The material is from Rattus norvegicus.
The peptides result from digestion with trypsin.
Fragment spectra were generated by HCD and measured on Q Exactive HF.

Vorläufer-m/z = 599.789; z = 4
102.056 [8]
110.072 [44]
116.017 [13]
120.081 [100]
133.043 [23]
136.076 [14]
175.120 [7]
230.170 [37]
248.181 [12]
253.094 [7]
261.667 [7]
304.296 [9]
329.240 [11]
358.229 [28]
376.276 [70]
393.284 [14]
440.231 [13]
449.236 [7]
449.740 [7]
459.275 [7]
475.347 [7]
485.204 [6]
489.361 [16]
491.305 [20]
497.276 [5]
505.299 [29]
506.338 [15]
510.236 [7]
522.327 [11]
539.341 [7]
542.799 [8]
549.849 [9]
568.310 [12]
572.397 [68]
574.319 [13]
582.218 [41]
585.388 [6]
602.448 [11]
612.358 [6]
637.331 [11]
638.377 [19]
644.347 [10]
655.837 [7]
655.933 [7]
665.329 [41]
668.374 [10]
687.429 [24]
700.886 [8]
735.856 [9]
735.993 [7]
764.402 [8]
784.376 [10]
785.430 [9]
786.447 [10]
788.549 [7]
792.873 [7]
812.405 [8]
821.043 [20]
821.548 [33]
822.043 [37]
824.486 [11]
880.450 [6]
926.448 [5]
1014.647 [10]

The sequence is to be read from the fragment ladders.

Neutral precursor mass: 2395.127 Da, from m/z 599.789 at charge 4+.

In the y series, reading runs from the C-terminus and begins at water plus a proton (19.018):
y1 376.276: +357.258 = K(+229.16)
y2 475.347: +99.071 = V
y3 572.397: +97.050 = P
y4 687.429: +115.032 = D
y5 824.486: +137.057 = H
Going from the last y ion to the whole peptide (MH+): 1571.65 = a stretch of undetermined residues

b-ion series, N-terminus onward, starting at 1.007 (a proton):
b1 358.229: +357.222 = Q with the terminal +229.16
b2 505.299: +147.070 = F
b3 665.329: +160.030 = C(+57.02)
b4 812.405: +147.076 = F
b5 926.448: +114.043 = N

Given the precursor mass, the b ion at 926.448 and the y ion at 824.486 break bonds that are 646.21 apart: a stretch of undetermined residues

Reading, N- to C-terminus: (+229.16)-QFC(+57.02)FN<gap 646.21>HDPVK(+229.16) (unresolved stretches are given as masses).

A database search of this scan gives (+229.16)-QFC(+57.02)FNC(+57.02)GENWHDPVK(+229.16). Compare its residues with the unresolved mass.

The gap of 646.21 is C(+57.02)GENW, calculated 646.217.
Whole peptide: calculated 2395.124 Da, measured 2395.127.

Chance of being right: 99%
Peak annotations:
y1	376.276
y2	475.347
y3	572.397
y4	687.429
y5	824.486
y9²⁺	655.837
y10²⁺	735.856
y11²⁺	792.873
b1	358.229
b2	505.299
b3	665.329
b4	812.405
b5	926.448
y6-NH3²⁺	497.276
y11-NH3²⁺	784.376
a3	637.331
HD internal	253.094
E immonium	102.056
H immonium	110.072
F immonium	120.081
C(cam) immonium	133.043
whole tag	230.170